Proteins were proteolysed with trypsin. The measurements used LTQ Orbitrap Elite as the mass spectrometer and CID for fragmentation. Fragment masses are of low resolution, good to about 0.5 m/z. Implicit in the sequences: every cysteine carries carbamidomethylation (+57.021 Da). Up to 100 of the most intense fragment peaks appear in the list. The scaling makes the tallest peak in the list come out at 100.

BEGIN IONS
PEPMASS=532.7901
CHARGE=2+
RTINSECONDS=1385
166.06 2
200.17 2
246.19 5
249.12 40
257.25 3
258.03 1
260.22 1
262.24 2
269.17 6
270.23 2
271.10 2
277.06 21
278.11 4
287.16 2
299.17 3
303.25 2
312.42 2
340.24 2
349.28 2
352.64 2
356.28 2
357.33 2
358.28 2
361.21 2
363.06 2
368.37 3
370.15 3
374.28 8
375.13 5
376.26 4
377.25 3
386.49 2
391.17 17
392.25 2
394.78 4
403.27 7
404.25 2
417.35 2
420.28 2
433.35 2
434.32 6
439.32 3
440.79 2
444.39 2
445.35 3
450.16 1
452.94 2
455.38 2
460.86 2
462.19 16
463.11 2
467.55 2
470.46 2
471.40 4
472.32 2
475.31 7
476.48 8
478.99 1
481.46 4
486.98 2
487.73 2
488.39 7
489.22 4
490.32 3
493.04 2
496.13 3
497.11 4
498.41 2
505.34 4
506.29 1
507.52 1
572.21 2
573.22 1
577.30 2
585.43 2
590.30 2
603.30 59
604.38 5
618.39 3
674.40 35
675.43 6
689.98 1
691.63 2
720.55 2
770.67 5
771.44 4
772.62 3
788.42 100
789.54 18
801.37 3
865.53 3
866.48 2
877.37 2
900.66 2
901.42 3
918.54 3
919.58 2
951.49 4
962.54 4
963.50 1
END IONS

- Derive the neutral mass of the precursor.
  1063.566 Da; that is (m/z − 1.00728) times 2.

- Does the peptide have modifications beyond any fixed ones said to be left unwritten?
  The answer is no.

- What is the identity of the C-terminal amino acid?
  Lysine, K.

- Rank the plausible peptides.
  1. LYNAAGTQVK (0.99)

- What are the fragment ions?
  246.19 (y2 +VK), 374.28 (y3 +Q), 475.31 (y4 +T), 603.30 (y6 +AG), 674.40 (y7 +A), 788.42 (y8 +N), 951.49 (y9 +Y), 476.48 (y9²⁺), 277.06 (b2 +LY), 391.17 (b3 +N), 462.19 (b4 +A), 590.30 (b6 +AG), 918.54 (b9 +TQV), 572.21 (b6-H2O), 801.37 (b8-H2O), 901.42 (b9-NH3), 249.12 (a2), 434.32 (a4), 392.25 (b3+i), 463.11 (b4+i), 604.38 (y6+i), 675.43 (y7+i), 789.54 (y8+i), 919.58 (b9+i)

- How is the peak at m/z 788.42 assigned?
  The ion y8 gives the peak at m/z 788.42; it corresponds to the last 8 residues (NAAGTQVK), charge 1+.

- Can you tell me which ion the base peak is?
  That's y8 at m/z 788.42, in other words the last 8 residues (NAAGTQVK), charge 1+.

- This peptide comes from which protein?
  Serine protease (MXAN_6352, Q1CYP7, Myxococcus xanthus), residues 489 to 498.